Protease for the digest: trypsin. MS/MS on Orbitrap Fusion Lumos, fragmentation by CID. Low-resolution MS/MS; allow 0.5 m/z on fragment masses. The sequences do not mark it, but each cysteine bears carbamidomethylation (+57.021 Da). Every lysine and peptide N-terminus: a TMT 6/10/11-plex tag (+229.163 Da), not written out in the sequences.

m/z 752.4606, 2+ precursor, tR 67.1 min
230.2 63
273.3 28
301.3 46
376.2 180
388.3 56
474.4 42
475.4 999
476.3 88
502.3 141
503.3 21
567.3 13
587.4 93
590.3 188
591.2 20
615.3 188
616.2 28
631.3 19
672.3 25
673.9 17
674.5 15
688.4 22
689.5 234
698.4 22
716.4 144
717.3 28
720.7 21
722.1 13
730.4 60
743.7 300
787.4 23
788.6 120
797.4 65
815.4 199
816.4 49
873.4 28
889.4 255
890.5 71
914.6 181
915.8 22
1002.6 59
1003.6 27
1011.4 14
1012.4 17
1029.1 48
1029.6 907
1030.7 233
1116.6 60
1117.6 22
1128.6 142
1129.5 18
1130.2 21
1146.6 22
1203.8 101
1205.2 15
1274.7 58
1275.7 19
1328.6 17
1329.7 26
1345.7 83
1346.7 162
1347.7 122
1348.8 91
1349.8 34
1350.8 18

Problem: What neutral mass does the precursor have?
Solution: Subtract 1.00728 from the m/z and multiply the result by 2: 1502.907 Da.

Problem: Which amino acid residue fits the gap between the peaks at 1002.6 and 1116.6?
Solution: Measured gap 114.0 versus residue mass 114.0: a match to asparagine (N).

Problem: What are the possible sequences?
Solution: ASNITVVDVK
P(correct): 0.99

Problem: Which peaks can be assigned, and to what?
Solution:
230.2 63 unassigned
273.3 28 a1
301.3 46 b1
376.2 180 y1
388.3 56 b2
474.4 42 a3
475.4 999 y2
476.3 88 y2+i
502.3 141 b3
503.3 21 b3+i
567.3 13 unassigned
587.4 93 a4
590.3 188 y3
591.2 20 y3+i
615.3 188 b4
616.2 28 b4+i
631.3 19 unassigned
672.3 25 y4-NH3
673.9 17 unassigned
674.5 15 unassigned
688.4 22 a5
689.5 234 y4
698.4 22 b5-H2O
716.4 144 b5
717.3 28 b5+i
720.7 21 unassigned
722.1 13 unassigned
730.4 60 unassigned
743.7 300 p-H2O²⁺
787.4 23 a6
788.6 120 y5
797.4 65 b6-H2O
815.4 199 b6
816.4 49 b6+i
873.4 28 unassigned
889.4 255 y6
890.5 71 y6+i
914.6 181 b7
915.8 22 b7+i
1002.6 59 y7
1003.6 27 y7+i
1011.4 14 unassigned
1012.4 17 unassigned
1029.1 48 unassigned
1029.6 907 b8
1030.7 233 b8+i
1116.6 60 y8
1117.6 22 y8+i
1128.6 142 b9
1129.5 18 b9+i
1130.2 21 unassigned
1146.6 22 unassigned
1203.8 101 y9
1205.2 15 unassigned
1274.7 58 unassigned
1275.7 19 unassigned
1328.6 17 unassigned
1329.7 26 unassigned
1345.7 83 unassigned
1346.7 162 unassigned
1347.7 122 unassigned
1348.8 91 unassigned
1349.8 34 unassigned
1350.8 18 unassigned